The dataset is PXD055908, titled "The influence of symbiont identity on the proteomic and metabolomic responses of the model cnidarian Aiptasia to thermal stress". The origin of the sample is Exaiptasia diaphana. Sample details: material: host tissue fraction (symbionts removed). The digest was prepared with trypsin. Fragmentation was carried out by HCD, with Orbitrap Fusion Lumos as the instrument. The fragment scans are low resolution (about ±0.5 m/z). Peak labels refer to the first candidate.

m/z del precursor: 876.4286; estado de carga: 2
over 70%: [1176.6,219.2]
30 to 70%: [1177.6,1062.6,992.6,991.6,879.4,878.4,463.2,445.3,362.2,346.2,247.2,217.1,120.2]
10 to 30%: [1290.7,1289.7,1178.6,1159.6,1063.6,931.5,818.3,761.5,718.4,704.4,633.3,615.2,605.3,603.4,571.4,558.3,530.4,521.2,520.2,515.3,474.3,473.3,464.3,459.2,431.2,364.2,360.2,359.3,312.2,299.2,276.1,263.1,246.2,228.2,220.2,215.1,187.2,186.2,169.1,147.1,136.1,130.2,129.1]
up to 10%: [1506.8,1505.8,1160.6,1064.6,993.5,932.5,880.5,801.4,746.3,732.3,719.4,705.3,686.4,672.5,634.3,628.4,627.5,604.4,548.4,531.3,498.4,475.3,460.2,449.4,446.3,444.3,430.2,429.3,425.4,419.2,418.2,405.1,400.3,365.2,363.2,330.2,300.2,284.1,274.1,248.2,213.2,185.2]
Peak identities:
- y1 +K, 147.1
- y2 +V, 246.2
- y3 +L, 359.3
- y4 +D, 474.3
- y5 +E, 603.4
- y6 +D, 718.4
- y7 +C(+57.02), 878.4
- y8 +L, 991.6
- y9 +A, 1062.6
- y10 +N, 1176.6
- y11 +I, 1289.7
- y13 +DT, 1505.8
- b2 +VF, 247.2
- b3 +D, 362.2
- b4 +T, 463.2
- b7 +INA, 761.5
- y1-H2O, 129.1
- y2-H2O, 228.2
- y10-NH3, 1159.6
- b4-H2O, 445.3
- b5-H2O, 558.3
- b6-H2O, 672.5
- a2, 219.2
- a5, 548.4
- immonium F, 120.2
- b3 iso1, 363.2
- b4-H2O iso1, 446.3
- b4 iso1, 464.3
- y4 iso1, 475.3
- y5 iso1, 604.4
- y6 iso1, 719.4
- y7 iso1, 879.4
- y8 iso1, 992.6
- y9 iso1, 1063.6
- y10-NH3 iso1, 1160.6
- y10 iso1, 1177.6
- y11 iso1, 1290.7
Suggested sequence: VFDTINALC(+57.02)DEDLVK
Confidence: firm, 99%
Competing matches: -
Mods: carbamidomethylation on C9; Calculated monoisotopic mass: 1750.8448 Da; Mass error: -1.2 ppm; Backbone bonds with an ion: 13 of 14; Protein match: Hydroxysteroid dehydrogenase-like protein 2 (A0A913X6L5); Organism: Exaiptasia diaphana; Neutral mass: 1750.843 Da; Stretches of unproven order: V1-F2